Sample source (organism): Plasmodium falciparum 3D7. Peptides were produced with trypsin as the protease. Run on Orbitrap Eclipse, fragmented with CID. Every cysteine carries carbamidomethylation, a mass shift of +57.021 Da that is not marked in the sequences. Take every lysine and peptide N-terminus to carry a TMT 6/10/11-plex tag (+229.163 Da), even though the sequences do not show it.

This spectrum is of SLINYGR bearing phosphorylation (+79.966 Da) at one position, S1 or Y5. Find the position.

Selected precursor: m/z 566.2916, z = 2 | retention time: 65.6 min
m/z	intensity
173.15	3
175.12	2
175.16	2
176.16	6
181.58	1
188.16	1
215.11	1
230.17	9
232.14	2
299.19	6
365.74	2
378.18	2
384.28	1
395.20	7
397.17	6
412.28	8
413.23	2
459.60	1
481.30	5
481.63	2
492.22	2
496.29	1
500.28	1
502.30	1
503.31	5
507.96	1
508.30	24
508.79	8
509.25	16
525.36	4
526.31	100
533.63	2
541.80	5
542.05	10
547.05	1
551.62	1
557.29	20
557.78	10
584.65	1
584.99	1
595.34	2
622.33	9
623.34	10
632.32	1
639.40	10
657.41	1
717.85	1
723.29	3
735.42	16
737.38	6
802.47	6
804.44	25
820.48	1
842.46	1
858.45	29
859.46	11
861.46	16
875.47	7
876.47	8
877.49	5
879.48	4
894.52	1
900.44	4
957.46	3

The modification is on S1: S(ph)LINYGR. The signal assigned to y4 at 509.25, b3 at 623.34 and y6 at 735.42 is compatible with S1 and not with Y5.

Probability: 0.99
Annotated peaks:
mz,ion
175.12,y1
215.11,y2-NH3
230.17,intact tag
232.14,y2
378.18,y3-NH3
395.20,y3
397.17,b1
412.28,b2-H3PO4
492.22,y4-NH3
509.25,y4
525.36,b3-H3PO4
557.29,p-H2O^2+
557.78,p-NH3^2+
595.34,a3
622.33,y5
623.34,b3
639.40,b4-H3PO4
735.42,y6
737.38,b4
802.47,b5-H3PO4
900.44,b5
957.46,b6